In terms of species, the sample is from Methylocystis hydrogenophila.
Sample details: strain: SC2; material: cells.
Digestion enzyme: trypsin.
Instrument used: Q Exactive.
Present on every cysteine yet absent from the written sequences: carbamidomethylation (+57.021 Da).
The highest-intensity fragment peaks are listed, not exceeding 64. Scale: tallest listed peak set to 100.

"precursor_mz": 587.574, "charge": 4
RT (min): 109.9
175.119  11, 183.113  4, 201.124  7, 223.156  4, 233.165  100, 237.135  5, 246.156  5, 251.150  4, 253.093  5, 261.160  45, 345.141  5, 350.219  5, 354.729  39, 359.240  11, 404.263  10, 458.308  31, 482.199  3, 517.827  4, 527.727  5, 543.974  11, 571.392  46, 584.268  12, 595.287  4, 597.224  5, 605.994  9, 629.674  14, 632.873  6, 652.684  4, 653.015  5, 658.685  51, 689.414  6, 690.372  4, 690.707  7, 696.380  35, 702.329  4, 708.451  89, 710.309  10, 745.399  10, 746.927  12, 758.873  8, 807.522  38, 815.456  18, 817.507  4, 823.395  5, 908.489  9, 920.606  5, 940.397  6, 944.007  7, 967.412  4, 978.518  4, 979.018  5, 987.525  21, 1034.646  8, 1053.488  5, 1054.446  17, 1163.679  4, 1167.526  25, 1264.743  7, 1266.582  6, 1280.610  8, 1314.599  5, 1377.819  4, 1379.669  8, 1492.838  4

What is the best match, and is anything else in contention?
1. IFISAGEHDLTENIVHLVLAR, 0.99

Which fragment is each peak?
175.119 is y(1), 183.113 is int(IS-18), 201.124 is int(IS), 223.156 is int(HL-28), 233.165 is a(2), 237.135 is int(VH), 246.156 is y(2), 251.150 is int(HL), 253.093 is int(HD), 261.160 is b(2), 345.141 is int(TEN), 350.219 is int(IVH), 354.729 is y(6)^2, 359.240 is y(3), 404.263 is y(7)^2, 458.308 is y(4), 517.827 is y(9)^2, 543.974 is y(14)^3, 571.392 is y(5), 605.994 is y(16)^3, 629.674 is y(17)^3, 632.873 is y(11)^2, 658.685 is y(18)^3, 689.414 is y(12)^2, 696.380 is y(19)^3, 708.451 is y(6), 745.399 is y(20)^3, 746.927 is y(13)^2, 807.522 is y(7), 815.456 is y(14)^2, 908.489 is y(16)^2, 920.606 is y(8), 944.007 is y(17)^2, 978.518 is y(18)-18^2, 979.018 is y(18)-17^2, 987.525 is y(18)^2, 1034.646 is y(9), 1163.679 is y(10), 1264.743 is y(11), 1377.819 is y(12), 1492.838 is y(13)